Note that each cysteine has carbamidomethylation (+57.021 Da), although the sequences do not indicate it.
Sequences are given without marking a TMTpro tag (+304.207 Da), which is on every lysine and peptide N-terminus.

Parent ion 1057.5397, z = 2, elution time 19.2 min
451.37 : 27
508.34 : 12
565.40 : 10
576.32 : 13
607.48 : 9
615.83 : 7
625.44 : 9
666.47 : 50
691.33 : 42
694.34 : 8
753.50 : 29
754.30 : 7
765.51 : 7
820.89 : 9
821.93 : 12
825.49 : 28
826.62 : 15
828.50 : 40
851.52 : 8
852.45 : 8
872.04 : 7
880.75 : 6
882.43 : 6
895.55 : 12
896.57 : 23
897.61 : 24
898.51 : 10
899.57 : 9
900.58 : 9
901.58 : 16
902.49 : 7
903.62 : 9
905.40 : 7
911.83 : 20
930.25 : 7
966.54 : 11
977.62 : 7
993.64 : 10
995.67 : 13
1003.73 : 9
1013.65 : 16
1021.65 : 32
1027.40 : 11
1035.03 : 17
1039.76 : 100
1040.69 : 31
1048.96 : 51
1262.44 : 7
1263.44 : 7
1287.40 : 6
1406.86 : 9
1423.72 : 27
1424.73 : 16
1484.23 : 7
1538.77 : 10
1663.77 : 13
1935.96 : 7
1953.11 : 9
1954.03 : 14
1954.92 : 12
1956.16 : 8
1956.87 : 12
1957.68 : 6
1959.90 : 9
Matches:
1. RDDNSAANNSANEK, 0.99
Chemical formula: C72[13C]14H142N24[15N]4O33
Calculated mass: 2113.0645 Da
Precursor error: +0.2 ppm
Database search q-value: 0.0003
Precursor neutral mass: 2113.065 Da
Residues whose order the peaks leave open: R1-D2, N4-N8, N12-E13
Annotation: y1 451.37; b2 576.32; b10-H2O++ 666.47; b3 691.33; y3 694.34; y4 765.51; y5 852.45; y6 966.54; p-H2O++ 1048.96; y11 1423.72; y11 isotope 1424.73; y12 1538.77; b13 1663.77

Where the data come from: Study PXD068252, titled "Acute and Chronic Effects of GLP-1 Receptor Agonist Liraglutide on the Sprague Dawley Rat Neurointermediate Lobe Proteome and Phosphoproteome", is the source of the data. Sample organism: Rattus norvegicus. Recorded for this sample: material: neurointermediate lobe of pituitary; strain: Sprague Dawley; fraction: 12. Proteins were proteolysed with trypsin. MS/MS on Orbitrap Fusion Lumos, fragmentation by CID. Low-resolution MS/MS; allow 0.5 m/z on fragment masses.